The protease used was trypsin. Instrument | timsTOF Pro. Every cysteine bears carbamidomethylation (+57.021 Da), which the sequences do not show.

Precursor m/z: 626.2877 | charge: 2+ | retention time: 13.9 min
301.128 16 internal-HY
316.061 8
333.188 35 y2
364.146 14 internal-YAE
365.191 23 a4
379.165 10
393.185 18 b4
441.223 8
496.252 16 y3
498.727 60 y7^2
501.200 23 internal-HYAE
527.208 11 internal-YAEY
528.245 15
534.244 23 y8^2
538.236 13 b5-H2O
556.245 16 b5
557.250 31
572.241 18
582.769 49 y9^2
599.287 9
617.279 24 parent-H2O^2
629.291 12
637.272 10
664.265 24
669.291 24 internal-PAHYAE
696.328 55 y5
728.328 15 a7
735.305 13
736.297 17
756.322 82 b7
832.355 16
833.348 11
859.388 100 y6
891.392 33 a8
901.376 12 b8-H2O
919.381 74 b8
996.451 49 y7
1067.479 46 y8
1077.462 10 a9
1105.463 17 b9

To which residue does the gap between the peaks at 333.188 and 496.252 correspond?
The interval measures 163.064 and matches tyrosine (Y), residue mass 163.063.

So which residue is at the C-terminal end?
K = lysine.

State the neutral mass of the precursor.
(m/z − 1.00728) × 2 = 1250.561 Da.

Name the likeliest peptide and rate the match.
SPAHYAEYWK
P(correct): 99%

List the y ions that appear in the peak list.
y2, y3, y5, y6, y7, y8 and y9.

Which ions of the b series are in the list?
b4, b5, b7, b8 and b9.